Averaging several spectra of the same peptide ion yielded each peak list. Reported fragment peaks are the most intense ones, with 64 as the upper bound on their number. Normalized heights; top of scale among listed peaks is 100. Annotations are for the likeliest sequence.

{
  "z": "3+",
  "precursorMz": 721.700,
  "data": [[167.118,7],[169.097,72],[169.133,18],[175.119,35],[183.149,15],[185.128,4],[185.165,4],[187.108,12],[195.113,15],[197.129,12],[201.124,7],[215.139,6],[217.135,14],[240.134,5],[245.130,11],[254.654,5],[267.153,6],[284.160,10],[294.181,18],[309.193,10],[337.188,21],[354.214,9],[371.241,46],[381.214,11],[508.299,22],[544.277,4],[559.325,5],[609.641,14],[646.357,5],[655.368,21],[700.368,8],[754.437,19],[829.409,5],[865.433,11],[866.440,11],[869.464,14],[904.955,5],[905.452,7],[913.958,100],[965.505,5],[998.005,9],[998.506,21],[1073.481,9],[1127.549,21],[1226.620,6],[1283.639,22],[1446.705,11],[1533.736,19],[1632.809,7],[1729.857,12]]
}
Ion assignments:
175.119 y1 +R
371.241 y3 +PV
508.299 y4 +H
254.654 y4 2+
655.368 y5 +F
754.437 y6 +V
869.464 y7 +D
998.506 y8 +E
1127.549 y9 +E
1226.620 y10 +V
1283.639 y11 +G
1446.705 y12 +Y
1533.736 y13 +S
1632.809 y14 +V
1729.857 y15 +P
865.433 y15 2+
913.958 y16 2+ +P
998.005 y18 2+ +PA
169.097 b2 +AP
337.188 b4 +PA
354.214 y3-NH3
904.955 y16-H2O 2+
905.452 y16-NH3 2+
309.193 a4
167.118 PP-CO internal
169.133 PV-CO internal
187.108 VS internal
195.113 PP internal
197.129 PV internal
284.160 PVS internal
294.181 PPV internal
381.214 PPVS internal
544.277 PPVSY internal
559.325 PPAPPV internal
Rank 1: APPAPPVSYGVEEDVFHPVR - 0.99
PTMs: none
Molecular formula: C100H147N25O29
Calculated monoisotopic mass: 2162.0797 Da
Matched intensity: 83%
Cleavages seen: 16 of 19
Protein match: Glutathione hydrolase proenzyme (ggt, P18956)
Protein positions: 26-45
Organism: Escherichia coli

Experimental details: The sample was taken from Escherichia coli. Fragmentation technique: HCD.